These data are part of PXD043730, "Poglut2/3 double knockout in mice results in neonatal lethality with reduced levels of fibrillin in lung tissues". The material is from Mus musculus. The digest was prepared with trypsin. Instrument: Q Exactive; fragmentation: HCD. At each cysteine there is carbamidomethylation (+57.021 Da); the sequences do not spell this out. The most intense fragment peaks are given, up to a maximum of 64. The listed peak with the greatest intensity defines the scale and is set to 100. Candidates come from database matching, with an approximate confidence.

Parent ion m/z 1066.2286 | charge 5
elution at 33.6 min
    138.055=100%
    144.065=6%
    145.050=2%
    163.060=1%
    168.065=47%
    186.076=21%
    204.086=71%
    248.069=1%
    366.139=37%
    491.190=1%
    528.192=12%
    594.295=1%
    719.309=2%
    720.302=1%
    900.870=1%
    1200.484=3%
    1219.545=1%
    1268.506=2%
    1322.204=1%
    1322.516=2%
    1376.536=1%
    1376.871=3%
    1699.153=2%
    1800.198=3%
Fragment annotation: -
Leading candidate: unknown
Precursor neutral mass: 5326.107 Da